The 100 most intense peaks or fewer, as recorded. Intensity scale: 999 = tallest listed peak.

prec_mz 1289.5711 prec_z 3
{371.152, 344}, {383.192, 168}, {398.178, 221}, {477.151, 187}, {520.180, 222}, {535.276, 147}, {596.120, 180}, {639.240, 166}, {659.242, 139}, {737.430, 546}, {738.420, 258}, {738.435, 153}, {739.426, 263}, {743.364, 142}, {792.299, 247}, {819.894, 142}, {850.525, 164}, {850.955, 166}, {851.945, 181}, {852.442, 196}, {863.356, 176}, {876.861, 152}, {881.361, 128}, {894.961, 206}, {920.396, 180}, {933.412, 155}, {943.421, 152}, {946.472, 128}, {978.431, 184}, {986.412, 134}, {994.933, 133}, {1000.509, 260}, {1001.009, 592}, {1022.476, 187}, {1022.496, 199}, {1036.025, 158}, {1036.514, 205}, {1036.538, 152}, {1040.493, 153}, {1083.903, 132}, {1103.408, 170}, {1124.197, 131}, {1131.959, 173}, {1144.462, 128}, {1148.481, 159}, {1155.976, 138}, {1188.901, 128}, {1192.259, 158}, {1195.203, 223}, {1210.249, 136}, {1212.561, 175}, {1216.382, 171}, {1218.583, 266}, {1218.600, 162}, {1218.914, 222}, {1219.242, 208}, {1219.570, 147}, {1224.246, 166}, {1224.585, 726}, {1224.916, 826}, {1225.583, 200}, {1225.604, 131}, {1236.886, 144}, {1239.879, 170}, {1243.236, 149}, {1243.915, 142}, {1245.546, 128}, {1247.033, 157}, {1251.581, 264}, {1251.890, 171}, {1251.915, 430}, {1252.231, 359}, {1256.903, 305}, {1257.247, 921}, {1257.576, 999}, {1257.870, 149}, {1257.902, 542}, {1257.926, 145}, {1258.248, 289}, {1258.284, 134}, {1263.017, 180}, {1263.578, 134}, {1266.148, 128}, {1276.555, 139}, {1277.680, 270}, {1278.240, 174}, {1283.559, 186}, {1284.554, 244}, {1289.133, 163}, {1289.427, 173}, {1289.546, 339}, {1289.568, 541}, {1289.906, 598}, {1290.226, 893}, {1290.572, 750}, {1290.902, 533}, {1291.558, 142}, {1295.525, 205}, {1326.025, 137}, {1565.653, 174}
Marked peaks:
- y7+, 737.430
- y8+, 850.525
- y13+, 1277.680
- y18++, 850.955
- y21++, 1000.509
- y22++, 1036.025
- b19++, 1083.903
- b24++, 1295.525
- b30++, 1565.653
- b9-H3PO4+, 1103.408
- prec-H3PO4+++, 1256.903
- prec-H2O+++, 1283.559
- prec+++, 1289.568
- y7+ M+1, 738.435
- y21++ M+1, 1001.009
- prec-H3PO4+++ M+1, 1257.247
- prec-H3PO4+++ M+2, 1257.576
- prec-H3PO4+++ M+3, 1257.902
- prec+++ M+1, 1289.906
Top candidate: T(+79.97)S(+79.97)LSSLRS(+79.97)EHSNGTVAPDSPASPASDGPALPSPAIPR, very low, 15% or T(+79.97)SLSS(+79.97)LRSEHS(+79.97)NGTVAPDSPASPASDGPALPSPAIPR, very low, 10% or T(+79.97)S(+79.97)LS(+79.97)SLRSEHSNGTVAPDSPASPASDGPALPSPAIPR, very low, 10% or T(+79.97)S(+79.97)LSS(+79.97)LRSEHSNGTVAPDSPASPASDGPALPSPAIPR, very low, 10%

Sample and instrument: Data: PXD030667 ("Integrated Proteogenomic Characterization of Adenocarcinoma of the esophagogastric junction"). Material from Homo sapiens was analysed. The protease used was trypsin. The mass spectrometer used for acquisition was autoflex.